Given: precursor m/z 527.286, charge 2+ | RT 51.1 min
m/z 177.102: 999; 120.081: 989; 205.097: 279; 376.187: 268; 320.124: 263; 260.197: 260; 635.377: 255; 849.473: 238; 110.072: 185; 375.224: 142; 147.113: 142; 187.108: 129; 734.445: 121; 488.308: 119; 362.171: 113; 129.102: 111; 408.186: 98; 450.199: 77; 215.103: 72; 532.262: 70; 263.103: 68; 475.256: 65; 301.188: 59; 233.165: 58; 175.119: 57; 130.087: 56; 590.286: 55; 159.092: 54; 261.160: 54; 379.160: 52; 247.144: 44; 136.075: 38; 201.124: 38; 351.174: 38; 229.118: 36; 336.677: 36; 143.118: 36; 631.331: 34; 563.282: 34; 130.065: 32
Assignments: 120.081: immonium F | 129.102: y1-H2O | 130.087: y1-NH3 | 147.113: y1 | 177.102: a2 | 187.108: int DV-CO | 201.124: int LD-CO | 205.097: b2 | 215.103: int DV | 229.118: int LD | 233.165: int FL-CO | 247.144: int VF | 260.197: y2 | 261.160: int FL | 263.103: int FD | 320.124: b3 | 362.171: int FDV | 375.224: y3 | 376.187: int FLD | 475.256: int DVFL | 488.308: y4 | 635.377: y5 | 734.445: y6 | 849.473: y7
Best hit: GFDVFLDLK - 99%
Matched intensity: 84%

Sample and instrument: Cleaved with trypsin. MS instrument: Q Exactive.